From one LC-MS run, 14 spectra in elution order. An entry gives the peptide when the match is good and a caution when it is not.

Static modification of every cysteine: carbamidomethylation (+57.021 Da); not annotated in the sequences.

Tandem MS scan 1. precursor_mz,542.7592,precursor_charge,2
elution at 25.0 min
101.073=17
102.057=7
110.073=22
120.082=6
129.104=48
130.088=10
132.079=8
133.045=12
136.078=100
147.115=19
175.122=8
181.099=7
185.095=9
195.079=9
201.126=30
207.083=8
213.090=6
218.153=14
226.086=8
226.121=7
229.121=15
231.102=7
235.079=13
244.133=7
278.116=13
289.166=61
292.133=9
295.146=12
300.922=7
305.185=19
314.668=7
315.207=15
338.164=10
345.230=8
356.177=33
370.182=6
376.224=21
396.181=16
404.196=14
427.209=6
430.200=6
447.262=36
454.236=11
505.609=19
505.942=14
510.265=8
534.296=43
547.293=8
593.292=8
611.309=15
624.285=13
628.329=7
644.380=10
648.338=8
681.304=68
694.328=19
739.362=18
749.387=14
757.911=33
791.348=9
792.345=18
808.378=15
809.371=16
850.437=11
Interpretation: M[+15.9949]STTTSN[+0.9840]GLR - 0.85
Protein's organism: Carnobacterium maltaromaticum
Peak assignments: y1 (175.122), a2 (207.083), b2 (235.079), y3 (345.230), y5 (547.293), y6 (648.338), y7 (749.387), y8 (850.437)

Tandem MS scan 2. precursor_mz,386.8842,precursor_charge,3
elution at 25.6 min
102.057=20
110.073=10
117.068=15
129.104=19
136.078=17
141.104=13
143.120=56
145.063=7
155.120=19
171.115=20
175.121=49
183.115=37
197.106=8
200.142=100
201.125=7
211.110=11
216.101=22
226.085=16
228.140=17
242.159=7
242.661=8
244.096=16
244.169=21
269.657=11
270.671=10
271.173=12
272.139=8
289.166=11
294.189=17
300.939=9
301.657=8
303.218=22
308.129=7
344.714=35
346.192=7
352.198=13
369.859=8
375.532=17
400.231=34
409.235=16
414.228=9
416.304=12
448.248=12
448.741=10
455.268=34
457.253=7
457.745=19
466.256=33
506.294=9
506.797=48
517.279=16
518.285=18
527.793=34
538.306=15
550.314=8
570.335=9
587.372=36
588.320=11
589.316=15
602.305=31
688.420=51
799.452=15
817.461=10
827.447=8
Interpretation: NLNETGNIKR - 0.99
Protein's organism: Carnobacterium maltaromaticum
Specificity: one end was not made by the enzyme
Peak assignments: immonium E (102.057), y1 (175.121), a2 (200.142), b2-NH3 (211.110), b2 (228.140), y5^2 (294.189), y2 (303.218), y6^2 (344.714), y7-H2O^2 (400.231), y7^2 (409.235), y3 (416.304), y8-H2O^2 (457.253), y8-NH3^2 (457.745), y8^2 (466.256), y5 (587.372), y6 (688.420), y7-H2O (799.452), y7 (817.461)

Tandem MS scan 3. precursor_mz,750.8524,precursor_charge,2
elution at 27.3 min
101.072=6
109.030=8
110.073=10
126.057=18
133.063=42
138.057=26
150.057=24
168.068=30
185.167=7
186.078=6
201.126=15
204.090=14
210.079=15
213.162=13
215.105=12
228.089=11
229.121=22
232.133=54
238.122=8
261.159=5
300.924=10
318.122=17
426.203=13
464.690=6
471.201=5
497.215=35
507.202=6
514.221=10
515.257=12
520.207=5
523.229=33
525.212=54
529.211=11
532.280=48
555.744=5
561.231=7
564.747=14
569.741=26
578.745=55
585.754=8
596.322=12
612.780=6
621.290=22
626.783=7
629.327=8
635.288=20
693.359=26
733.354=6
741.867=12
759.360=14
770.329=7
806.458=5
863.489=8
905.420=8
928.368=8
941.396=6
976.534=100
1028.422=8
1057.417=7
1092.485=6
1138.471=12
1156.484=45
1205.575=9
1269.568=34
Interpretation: VEGM[+15.9949]EAHGNSQIVN - 0.99
Specificity: one end was not made by the enzyme
Peak assignments: immonium Q (101.072), immonium H (110.073), y1 (133.063), a2 (201.126), y2-NH3 (215.105), b2 (229.121), y2 (232.133), b9^2 (471.201), b11-H2O^2 (569.741), b11^2 (578.745), b12^2 (635.288), b7 (770.329), b9 (941.396), b10 (1028.422), b11-CH4SO (1092.485), b11-H2O (1138.471), b11 (1156.484), b12-CH4SO (1205.575), b12 (1269.568)

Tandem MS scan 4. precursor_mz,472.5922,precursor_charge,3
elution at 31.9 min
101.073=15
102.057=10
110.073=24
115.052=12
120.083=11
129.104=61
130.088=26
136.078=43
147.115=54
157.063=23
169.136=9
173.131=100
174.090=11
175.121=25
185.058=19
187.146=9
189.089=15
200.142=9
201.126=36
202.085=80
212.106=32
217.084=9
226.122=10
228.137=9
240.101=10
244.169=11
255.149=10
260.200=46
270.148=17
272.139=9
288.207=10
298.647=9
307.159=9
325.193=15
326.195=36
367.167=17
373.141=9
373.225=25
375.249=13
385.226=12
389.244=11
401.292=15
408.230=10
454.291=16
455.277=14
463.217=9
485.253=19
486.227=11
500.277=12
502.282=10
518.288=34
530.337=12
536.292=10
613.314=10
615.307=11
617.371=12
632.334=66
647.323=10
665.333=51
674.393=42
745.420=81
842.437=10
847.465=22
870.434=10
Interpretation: DRVNQQGSELIR as its M+1 isotope - 0.90
Protein's organism: Carnobacterium maltaromaticum
Peak assignments: immonium Q (101.073), immonium E (102.057), y1 (175.121), b2 (272.139), y2 (288.207), b5-NH3^2 (298.647), b5^2 (307.159), y3 (401.292), b4 (485.253), y4 (530.337), b5 (613.314), y5 (617.371), y6 (674.393)

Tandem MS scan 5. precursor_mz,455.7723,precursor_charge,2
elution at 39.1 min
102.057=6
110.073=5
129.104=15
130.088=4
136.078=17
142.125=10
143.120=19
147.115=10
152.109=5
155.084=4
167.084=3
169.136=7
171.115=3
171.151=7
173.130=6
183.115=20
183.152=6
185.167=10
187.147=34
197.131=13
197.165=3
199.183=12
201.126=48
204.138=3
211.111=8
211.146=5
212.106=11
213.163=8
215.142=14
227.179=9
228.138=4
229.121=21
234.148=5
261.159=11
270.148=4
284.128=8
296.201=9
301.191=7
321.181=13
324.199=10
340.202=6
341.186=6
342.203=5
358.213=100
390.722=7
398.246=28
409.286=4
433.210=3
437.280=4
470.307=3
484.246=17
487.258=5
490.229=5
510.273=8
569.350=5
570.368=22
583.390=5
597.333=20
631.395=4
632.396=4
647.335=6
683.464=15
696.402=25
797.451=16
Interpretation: LTVLYSSK - 0.99
Specificity: one end was not made by the enzyme
Peak assignments: y1-H2O (129.104), y1-NH3 (130.088), immonium Y (136.078), y1 (147.115), a2 (187.147), b2-H2O (197.131), b2 (215.142), y2 (234.148), b3-H2O (296.201), y3 (321.181), b4-H2O (409.286), y4 (484.246), y5 (597.333), y6 (696.402), y7 (797.451)

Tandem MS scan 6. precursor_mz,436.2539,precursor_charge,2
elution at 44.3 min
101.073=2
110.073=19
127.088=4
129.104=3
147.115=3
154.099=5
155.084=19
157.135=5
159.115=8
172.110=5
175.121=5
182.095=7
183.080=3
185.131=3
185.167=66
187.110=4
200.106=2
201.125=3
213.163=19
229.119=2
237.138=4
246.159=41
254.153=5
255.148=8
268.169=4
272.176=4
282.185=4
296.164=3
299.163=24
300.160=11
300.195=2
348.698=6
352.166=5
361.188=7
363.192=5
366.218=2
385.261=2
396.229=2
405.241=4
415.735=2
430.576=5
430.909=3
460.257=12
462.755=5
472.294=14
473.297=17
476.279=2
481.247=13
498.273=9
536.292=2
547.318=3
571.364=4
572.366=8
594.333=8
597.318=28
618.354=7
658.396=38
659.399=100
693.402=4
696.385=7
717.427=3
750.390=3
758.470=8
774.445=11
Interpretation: PGVAAISEK - 0.90
Protein's organism: Carnobacterium maltaromaticum
Specificity: one end was not made by the enzyme
Peak assignments: a2 (127.088), y1-H2O (129.104), y1 (147.115), b2 (155.084), b3 (254.153), y3 (363.192), b5 (396.229), y4 (476.279), y5 (547.318), y6 (618.354), y7 (717.427), y8 (774.445)

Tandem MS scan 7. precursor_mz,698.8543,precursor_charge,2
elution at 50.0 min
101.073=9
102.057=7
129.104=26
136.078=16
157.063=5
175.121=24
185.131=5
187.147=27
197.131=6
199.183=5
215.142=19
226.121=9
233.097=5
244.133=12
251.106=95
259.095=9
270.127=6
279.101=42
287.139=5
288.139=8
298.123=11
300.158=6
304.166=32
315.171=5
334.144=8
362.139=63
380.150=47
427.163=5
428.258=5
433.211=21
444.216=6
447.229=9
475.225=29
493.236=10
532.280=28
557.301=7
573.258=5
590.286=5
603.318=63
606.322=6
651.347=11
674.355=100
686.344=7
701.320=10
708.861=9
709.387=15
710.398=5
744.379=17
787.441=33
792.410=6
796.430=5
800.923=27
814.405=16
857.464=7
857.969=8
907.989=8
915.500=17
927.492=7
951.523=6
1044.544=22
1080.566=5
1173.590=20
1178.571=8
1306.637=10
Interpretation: EWEEISQAYLK as its M+1 isotope - 0.65
Peak assignments: a1 (102.057), immonium Y (136.078), a2 (288.139), b2-H2O (298.123), b3-H2O (427.163), y9-NH3^2 (532.280), y6 (709.387), y8 (951.523), y9 (1080.566)

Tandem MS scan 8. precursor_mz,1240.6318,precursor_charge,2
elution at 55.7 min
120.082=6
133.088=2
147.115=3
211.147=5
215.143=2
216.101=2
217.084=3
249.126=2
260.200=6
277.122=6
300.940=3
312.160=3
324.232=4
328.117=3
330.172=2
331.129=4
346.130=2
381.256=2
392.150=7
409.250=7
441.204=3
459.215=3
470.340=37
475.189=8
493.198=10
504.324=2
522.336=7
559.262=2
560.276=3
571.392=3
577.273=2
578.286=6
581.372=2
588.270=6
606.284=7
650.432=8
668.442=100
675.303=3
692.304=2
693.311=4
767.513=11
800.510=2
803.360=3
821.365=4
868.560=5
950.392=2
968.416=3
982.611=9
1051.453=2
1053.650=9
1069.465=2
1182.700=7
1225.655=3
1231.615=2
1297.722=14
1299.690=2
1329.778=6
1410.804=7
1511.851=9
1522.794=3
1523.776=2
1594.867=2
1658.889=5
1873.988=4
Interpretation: FEDTLSQM[+15.9949]TLDEANTVPTPLIK as its M+1 isotope - 0.99
Protein's organism: Carnobacterium maltaromaticum
Peak assignments: immonium F (120.082), y1 (147.115), internal PL (211.147), internal TL (215.143), internal SQ (216.101), internal DT (217.084), a2 (249.126), y2 (260.200), b2 (277.122), internal DTL-H2O (312.160), internal PLI (324.232), internal EDT-H2O (328.117), internal DTL (330.172), internal EDT (346.130), b3 (392.150), internal PTPL (409.250), internal EDTL (459.215), y4 (470.340), b4-H2O (475.189), b4 (493.198), internal PTPLI (522.336), y5 (571.392), a5 (578.286), b5-H2O (588.270), b5 (606.284), y6-H2O (650.432), y6 (668.442), b6-H2O (675.303), b6 (693.311), y7 (767.513), b7-H2O (803.360), y8 (868.560), b8 (968.416), y9 (982.611), b9-H2O (1051.453), y10 (1053.650), b9 (1069.465), prec-NH3^2 (1231.615), y12 (1297.722), y13 (1410.804), y14 (1511.851), y15 (1658.889), y17 (1873.988)

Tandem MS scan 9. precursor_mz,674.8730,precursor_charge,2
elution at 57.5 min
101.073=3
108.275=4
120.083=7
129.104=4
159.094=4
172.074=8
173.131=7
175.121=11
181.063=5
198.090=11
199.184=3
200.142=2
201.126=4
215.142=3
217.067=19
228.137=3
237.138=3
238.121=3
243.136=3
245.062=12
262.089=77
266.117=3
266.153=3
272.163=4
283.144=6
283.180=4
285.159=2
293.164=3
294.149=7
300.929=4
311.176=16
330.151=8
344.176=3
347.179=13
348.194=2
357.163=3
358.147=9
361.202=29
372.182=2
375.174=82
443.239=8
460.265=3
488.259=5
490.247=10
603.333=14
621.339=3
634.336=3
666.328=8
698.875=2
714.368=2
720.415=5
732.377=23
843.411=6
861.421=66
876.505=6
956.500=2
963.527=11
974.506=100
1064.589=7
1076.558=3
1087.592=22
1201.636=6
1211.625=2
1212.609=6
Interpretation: GNLTSGVVELFGR - 0.75
Peak assignments: immonium F (120.083), b2 (172.074), y1 (175.121), b3 (285.159), y3-H2O (361.202), y5-H2O (603.333), y5 (621.339), y6 (720.415), y8 (876.505), y10 (1064.589)

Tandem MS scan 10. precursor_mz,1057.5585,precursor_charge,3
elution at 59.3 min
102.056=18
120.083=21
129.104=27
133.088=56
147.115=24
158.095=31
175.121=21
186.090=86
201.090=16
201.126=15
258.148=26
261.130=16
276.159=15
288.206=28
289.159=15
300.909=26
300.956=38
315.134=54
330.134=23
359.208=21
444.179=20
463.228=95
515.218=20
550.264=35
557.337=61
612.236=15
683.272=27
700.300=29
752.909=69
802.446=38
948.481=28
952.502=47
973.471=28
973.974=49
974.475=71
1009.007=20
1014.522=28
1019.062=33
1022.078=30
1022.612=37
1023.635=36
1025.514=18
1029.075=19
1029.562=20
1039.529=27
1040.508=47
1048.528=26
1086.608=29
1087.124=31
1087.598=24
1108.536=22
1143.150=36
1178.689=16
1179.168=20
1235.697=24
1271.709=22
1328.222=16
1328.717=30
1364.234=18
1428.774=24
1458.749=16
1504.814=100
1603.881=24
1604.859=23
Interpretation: NAEEANAN[+0.9840]AIEGGILVVPTTDKEYLPAIEK - 0.65 / NAEEANANAIEGGILVVPTTDKEYLPAIEK as its M+1 isotope - 0.20
Peak assignments, assuming the first: immonium E (102.056), y1-H2O (129.104), y1 (147.115), a2 (158.095), b2 (186.090), internal AE (201.090), y2-H2O (258.148), y2 (276.159), b3 (315.134), internal AEE (330.134), b4 (444.179), b5 (515.218), y5 (557.337), b6-NH3 (612.236), b7-NH3 (683.272), b7 (700.300), y13^2 (752.909), y14^2 (802.446), y19^2 (1022.078), y20^2 (1086.608), y21^2 (1143.150), y24^2 (1271.709), y25^2 (1328.717), y26^2 (1364.234), y27^2 (1428.774), y13 (1504.814), y14 (1603.881)

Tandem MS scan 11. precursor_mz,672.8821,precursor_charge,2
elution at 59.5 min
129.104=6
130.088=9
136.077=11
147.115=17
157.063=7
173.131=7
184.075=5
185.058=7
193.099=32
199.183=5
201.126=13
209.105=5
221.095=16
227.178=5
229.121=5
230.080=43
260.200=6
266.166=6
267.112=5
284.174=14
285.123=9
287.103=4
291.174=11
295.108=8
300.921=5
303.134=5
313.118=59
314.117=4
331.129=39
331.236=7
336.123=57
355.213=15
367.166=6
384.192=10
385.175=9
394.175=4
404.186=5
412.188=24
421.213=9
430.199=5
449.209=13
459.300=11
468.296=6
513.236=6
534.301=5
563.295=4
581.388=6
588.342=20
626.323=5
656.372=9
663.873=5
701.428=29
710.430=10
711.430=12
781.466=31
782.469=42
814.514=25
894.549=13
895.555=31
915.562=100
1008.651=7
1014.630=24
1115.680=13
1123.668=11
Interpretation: N[+0.9840]NTVTLLEQAIK - 0.80 / NN[+0.9840]TVTLLEQAIK - 0.20
Protein's organism: Carnobacterium maltaromaticum
Peak assignments, assuming the first: y1-H2O (129.104), y1-NH3 (130.088), y1 (147.115), internal TV-CO (173.131), internal LL-CO (199.183), internal TV (201.126), internal LL (227.178), b2 (230.080), y2 (260.200), a3 (303.134), b3-H2O (313.118), b3 (331.129), y3 (331.236), b4-H2O (412.188), b4 (430.199), y4 (459.300), b5-H2O (513.236), y5 (588.342), b6-H2O (626.323), prec-H2O^2 (663.873), y6 (701.428), y7 (814.514), y8 (915.562), y9 (1014.630), y10 (1115.680)

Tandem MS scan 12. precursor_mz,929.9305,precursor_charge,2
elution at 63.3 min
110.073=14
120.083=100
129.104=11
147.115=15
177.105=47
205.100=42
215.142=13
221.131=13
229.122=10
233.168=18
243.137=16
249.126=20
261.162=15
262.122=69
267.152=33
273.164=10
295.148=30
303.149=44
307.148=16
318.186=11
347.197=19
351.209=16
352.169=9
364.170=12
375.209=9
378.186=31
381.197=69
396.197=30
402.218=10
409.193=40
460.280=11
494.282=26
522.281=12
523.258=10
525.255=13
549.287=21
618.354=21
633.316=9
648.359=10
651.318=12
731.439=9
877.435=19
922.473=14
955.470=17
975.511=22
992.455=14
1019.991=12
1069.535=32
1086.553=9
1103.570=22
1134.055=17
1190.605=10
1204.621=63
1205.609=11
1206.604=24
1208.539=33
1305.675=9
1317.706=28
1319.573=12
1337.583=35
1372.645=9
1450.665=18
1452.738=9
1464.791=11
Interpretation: GFGFIESEDGGDVFVHF - 0.99
Protein's organism: Carnobacterium maltaromaticum
Specificity: one end was not made by the enzyme
Peak assignments: immonium H (110.073), immonium F (120.083), a2 (177.105), b2 (205.100), b3 (262.122), y2 (303.149), internal GFI (318.186), internal FGF (352.169), a4 (381.197), y3 (402.218), b4 (409.193), a5 (494.282), b5 (522.281), y4 (549.287), b6-H2O (633.316), y5 (648.359), b6 (651.318), y8 (877.435), y9 (992.455), y11 (1208.539), y12-H2O (1319.573), y12 (1337.583), y13 (1450.665)

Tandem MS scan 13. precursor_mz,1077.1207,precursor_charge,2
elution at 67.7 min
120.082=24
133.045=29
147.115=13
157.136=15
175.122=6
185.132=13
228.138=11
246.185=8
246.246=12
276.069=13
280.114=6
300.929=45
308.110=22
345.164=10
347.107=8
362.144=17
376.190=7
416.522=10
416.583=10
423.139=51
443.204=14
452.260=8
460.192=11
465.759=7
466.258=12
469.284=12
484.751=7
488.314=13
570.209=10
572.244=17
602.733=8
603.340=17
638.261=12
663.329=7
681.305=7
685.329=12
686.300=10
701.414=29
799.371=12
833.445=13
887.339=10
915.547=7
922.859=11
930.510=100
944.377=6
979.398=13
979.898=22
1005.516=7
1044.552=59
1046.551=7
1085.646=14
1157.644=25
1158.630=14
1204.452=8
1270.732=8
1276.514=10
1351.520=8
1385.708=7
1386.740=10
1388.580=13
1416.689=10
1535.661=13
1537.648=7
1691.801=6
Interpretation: AALNVLENELGLTIPVAGMVK as its M+1 isotope - 0.75
Peak assignments: y1 (147.115), y2 (246.185), b5-NH3 (452.260), b5 (469.284), y7 (701.414), y9 (915.547), y11 (1085.646)

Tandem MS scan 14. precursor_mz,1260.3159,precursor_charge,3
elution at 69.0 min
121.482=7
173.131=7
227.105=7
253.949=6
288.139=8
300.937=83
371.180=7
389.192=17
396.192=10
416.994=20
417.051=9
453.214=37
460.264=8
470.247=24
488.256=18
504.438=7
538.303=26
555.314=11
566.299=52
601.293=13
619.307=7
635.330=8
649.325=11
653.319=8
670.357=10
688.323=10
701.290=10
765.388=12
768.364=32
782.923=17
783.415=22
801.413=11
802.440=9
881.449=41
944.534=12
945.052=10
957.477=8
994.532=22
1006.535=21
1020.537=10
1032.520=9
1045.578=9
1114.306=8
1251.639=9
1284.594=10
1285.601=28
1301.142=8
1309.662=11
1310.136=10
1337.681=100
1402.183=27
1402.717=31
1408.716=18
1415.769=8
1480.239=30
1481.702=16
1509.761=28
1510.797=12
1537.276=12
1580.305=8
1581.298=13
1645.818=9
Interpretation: SIMGVMSLGVGQGADVVITAEGADEAEAIAGIEETMKK as its M+1 isotope - 0.60
Peak assignments: a2 (173.131), internal MGV (288.139), b4-H2O (371.180), b4 (389.192), a5 (460.264), b5-H2O (470.247), b5 (488.256), b6-H2O (601.293), y5-NH3 (619.307), b7-H2O (688.323), y6 (765.388), b8-H2O (801.413), b10-H2O (957.477), y9 (1006.535), b11 (1032.520), y26-NH3^2 (1301.142), y26^2 (1309.662), y28^2 (1402.183), y30^2 (1480.239), y32^2 (1580.305), y33^2 (1645.818)

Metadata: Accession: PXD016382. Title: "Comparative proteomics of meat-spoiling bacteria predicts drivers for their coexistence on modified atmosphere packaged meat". Sample conditions: material: bacterial cells; medium: meat simulation medium; time: exponential growth phase. Digest: trypsin. Setup: Q Exactive HF-X, HCD.